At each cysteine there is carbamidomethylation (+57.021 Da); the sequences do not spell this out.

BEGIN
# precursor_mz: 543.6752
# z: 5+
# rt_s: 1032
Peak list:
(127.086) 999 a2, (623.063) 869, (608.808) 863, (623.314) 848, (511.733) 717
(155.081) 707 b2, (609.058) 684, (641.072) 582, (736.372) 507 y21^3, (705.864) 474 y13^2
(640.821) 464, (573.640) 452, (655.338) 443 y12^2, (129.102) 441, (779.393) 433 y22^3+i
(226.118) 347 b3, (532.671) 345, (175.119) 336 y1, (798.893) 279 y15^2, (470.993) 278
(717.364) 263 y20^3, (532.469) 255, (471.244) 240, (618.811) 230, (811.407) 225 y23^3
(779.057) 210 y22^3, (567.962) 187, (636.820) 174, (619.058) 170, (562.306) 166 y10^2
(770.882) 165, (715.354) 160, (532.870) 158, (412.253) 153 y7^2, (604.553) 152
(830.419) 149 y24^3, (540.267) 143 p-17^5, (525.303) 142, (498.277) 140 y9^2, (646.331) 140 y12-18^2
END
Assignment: GPAGPQGPRGDKGETGEQGDRGIKGHR
Conf.: 99%
Chemical formula: C110H180N42O39
Theoretical neutral mass: 2713.3393 Da
Precursor mass error: +0.1 ppm
Explained intensity: 42%
Backbone bonds with an ion: 13 of 26
Species: Homo sapiens
Order taken from the database: G1-P2, P8-K12, G13-E14, G16-E17, G19-D20, R21-H26

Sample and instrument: The analysed material came from Homo sapiens. Sample details: clinical group: histologically normal; time: adult; material: frontal cortex; extract: basic reversed-phase peptide fractionation; method: basic reversed-phase fractionation, LTQ Orbitrap Elite; fraction: 04. Digestion was done with trypsin. Peptide fragmentation: HCD.